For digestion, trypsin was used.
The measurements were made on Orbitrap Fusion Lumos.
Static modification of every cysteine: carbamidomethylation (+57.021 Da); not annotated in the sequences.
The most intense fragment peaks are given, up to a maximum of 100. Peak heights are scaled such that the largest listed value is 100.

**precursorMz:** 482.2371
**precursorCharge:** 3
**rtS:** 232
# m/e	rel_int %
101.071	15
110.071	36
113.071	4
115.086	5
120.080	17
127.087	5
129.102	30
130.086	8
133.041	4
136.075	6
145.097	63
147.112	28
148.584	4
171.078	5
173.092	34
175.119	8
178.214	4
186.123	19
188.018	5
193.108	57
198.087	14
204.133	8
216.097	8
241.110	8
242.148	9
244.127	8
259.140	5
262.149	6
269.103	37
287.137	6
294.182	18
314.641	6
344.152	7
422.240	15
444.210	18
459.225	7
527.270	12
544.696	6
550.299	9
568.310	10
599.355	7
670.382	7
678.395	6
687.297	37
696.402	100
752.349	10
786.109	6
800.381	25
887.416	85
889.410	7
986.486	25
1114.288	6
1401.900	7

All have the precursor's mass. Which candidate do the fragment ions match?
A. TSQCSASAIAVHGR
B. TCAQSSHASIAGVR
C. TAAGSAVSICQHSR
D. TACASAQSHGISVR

Result: C, TAAGSAVSICQHSR. Ion matches (b and y): 1 for A, 1 for B, 12 for C and 2 for D.

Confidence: confident
Fragment ions:
mz,ion
175.119,y_1
262.149,y_2
527.270,y_4
687.297,y_5
344.152,y_5++
800.381,y_6
887.416,y_7
444.210,y_7++
986.486,y_8
173.092,b_2
244.127,b_3
459.225,b_6
145.097,a_2
198.087,int AGS-H2O
216.097,int AGS
287.137,int AAGS
101.071,imm Q
110.071,imm H
133.041,imm C(cam)